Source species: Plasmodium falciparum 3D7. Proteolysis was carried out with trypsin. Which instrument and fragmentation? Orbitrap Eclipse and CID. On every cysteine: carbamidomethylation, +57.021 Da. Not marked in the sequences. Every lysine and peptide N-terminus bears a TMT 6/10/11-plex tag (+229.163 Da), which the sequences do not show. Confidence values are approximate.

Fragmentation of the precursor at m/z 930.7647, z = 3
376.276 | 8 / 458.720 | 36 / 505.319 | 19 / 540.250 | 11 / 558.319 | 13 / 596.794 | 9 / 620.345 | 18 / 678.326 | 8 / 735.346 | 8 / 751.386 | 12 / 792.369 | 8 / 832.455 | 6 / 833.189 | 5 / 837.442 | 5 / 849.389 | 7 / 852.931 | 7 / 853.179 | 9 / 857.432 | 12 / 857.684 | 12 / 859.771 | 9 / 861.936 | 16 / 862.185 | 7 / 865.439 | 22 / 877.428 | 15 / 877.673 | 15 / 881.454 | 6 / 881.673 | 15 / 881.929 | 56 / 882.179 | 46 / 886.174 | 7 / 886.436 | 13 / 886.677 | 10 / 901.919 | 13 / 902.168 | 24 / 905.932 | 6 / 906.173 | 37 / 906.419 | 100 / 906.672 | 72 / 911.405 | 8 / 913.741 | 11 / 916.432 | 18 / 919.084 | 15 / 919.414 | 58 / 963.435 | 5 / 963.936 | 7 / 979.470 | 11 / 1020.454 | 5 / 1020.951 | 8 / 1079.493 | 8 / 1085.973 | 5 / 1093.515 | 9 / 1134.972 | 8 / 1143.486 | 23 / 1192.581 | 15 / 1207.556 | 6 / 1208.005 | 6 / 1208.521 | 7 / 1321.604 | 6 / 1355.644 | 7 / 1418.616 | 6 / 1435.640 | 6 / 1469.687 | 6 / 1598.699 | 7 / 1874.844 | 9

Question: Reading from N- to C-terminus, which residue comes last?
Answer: K, that is, lysine.

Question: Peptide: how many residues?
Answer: 19 residues.

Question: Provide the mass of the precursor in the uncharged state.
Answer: 2789.272 Da, found by subtracting 1.00728 from the m/z and multiplying the difference by 3.

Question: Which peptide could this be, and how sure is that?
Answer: {"RGDENDYIYNNNNNNMDEK": 0.99}

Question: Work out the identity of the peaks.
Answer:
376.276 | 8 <y1> / 458.720 | 36 <b6²⁺> / 505.319 | 19 <y2> / 540.250 | 11 <b7²⁺> / 558.319 | 13 <b3> / 596.794 | 9 <b8²⁺> / 620.345 | 18 <y3> / 678.326 | 8 <b9²⁺> / 735.346 | 8 <b10²⁺> / 751.386 | 12 <y4> / 792.369 | 8 <b11²⁺> / 832.455 | 6 <none> / 833.189 | 5 <none> / 837.442 | 5 <none> / 849.389 | 7 <b12²⁺> / 852.931 | 7 <none> / 853.179 | 9 <none> / 857.432 | 12 <none> / 857.684 | 12 <none> / 859.771 | 9 <none> / 861.936 | 16 <none> / 862.185 | 7 <none> / 865.439 | 22 <none> / 877.428 | 15 <none> / 877.673 | 15 <none> / 881.454 | 6 <none> / 881.673 | 15 <none> / 881.929 | 56 <none> / 882.179 | 46 <none> / 886.174 | 7 <none> / 886.436 | 13 <none> / 886.677 | 10 <none> / 901.919 | 13 <none> / 902.168 | 24 <none> / 905.932 | 6 <none> / 906.173 | 37 <none> / 906.419 | 100 <b13²⁺> / 906.672 | 72 <none> / 911.405 | 8 <none> / 913.741 | 11 <none> / 916.432 | 18 <b6> / 919.084 | 15 <none> / 919.414 | 58 <none> / 963.435 | 5 <b14²⁺> / 963.936 | 7 <b14²⁺+i> / 979.470 | 11 <y6> / 1020.454 | 5 <b15²⁺> / 1020.951 | 8 <b15²⁺+i> / 1079.493 | 8 <b7> / 1085.973 | 5 <b16²⁺> / 1093.515 | 9 <y7> / 1134.972 | 8 <b17-NH3²⁺> / 1143.486 | 23 <b17²⁺> / 1192.581 | 15 <b8> / 1207.556 | 6 <y8> / 1208.005 | 6 <b18²⁺> / 1208.521 | 7 <none> / 1321.604 | 6 <y9> / 1355.644 | 7 <b9> / 1418.616 | 6 <y10-NH3> / 1435.640 | 6 <y10> / 1469.687 | 6 <b10> / 1598.699 | 7 <y11> / 1874.844 | 9 <y13>